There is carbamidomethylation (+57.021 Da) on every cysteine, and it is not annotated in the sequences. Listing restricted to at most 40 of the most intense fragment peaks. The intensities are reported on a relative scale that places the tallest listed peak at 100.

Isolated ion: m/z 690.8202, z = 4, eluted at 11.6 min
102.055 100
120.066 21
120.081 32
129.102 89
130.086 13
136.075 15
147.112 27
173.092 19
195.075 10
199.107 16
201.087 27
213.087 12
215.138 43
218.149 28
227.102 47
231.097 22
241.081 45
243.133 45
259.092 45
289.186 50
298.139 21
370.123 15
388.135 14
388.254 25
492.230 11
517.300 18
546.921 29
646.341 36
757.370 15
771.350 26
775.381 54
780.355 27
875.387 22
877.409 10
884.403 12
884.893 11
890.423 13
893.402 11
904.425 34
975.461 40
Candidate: EEKKEAAEEKEEEPEAEEEEVAAK (90%)
Modified residues: none
Molecular formula: C114H182N28O51
Theoretical neutral mass: 2759.2509 Da
Explained intensity: 77%
Bonds covered: 11 of 23
Taxon: Homo sapiens
Residues the ladder does not order: K3-E13, P14-E15
Ions assigned: a1 at 102.06 | y1-H2O at 129.10 | y1-NH3 at 130.09 | y1 at 147.11 | int EA-CO at 173.09 | int EP-CO at 199.11 | int EA at 201.09 | y2 at 218.15 | int EP at 227.10 | a2 at 231.10 | b2-H2O at 241.08 | b2 at 259.09 | y3 at 289.19 | int PEA at 298.14 | int EEE-H2O at 370.12 | int EEE at 388.14 | y4 at 388.25 | y5 at 517.30 | y6 at 646.34 | y7-H2O at 757.37 | b13-H2O++ at 771.35 | y7 at 775.38 | b13++ at 780.36 | b15-H2O++ at 884.40 | b15-NH3++ at 884.89 | b15++ at 893.40 | y8 at 904.43 | y9 at 975.46

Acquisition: The sample was taken from Homo sapiens. The sample: run type: fraction series; material: post-mortem brain tissue; clinical group: dementia; fraction: ERLIC fraction 17. The sample was digested using trypsin. The technique used to fragment the peptides was HCD.